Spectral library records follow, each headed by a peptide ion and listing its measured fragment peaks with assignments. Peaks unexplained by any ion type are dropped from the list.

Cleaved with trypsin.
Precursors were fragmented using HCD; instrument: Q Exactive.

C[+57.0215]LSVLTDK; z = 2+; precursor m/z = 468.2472
72.081 ... 591 (imm. V)
74.061 ... 492 (imm. T)
84.081 ... 178 (imm. K-NH3)
86.097 ... 1000 (imm. L/I)
129.102 ... 345 (y1-H2O)
130.086 ... 75 (y1-NH3)
133.043 ... 161 (a1)
147.113 ... 154 (y1)
183.113 ... 124 (int. LS-H2O)
187.107 ... 89 (int. SV)
201.123 ... 92 (int. LS)
246.127 ... 753 (a2)
262.139 ... 108 (y2)
274.121 ... 107 (b2)
363.186 ... 146 (y3)
476.271 ... 139 (y4)
662.370 ... 448 (y6)
Estimated confidence: 0.99

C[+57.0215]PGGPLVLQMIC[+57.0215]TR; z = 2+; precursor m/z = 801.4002
175.119 ... 633 (y1)
212.103 ... 193 (int. PGG)
214.155 ... 272 (int. LQ-CO)
242.150 ... 225 (int. LQ)
315.109 ... 270 (b3)
372.133 ... 352 (b4)
436.196 ... 244 (y3)
680.323 ... 281 (y5)
681.336 ... 339 (b7)
721.389 ... 346 (y13^2)
792.395 ... 532 (prec-H2O^2)
808.380 ... 438 (y6)
921.464 ... 1000 (y7)
1020.535 ... 374 (y8)
1230.679 ... 435 (y10)
1287.695 ... 259 (y11)
1344.721 ... 270 (y12)
Estimated confidence: 0.99

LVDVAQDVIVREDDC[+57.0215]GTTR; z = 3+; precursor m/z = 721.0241
175.118 ... 40 (y1)
185.165 ... 471 (a2)
187.108 ... 68 (int. VD-CO)
213.159 ... 189 (b2)
215.102 ... 43 (int. VD)
328.185 ... 267 (b3)
594.266 ... 138 (y5)
661.308 ... 36 (y11^2)
709.292 ... 48 (y6)
710.845 ... 122 (y12^2)
768.358 ... 123 (y13^2)
823.874 ... 32 (y14-NH3^2)
832.387 ... 224 (y14^2)
867.906 ... 577 (y15^2)
917.440 ... 206 (y16^2)
966.445 ... 57 (y17-NH3^2)
974.954 ... 1000 (y17^2)
1024.487 ... 109 (y18^2)
Estimated confidence: 0.99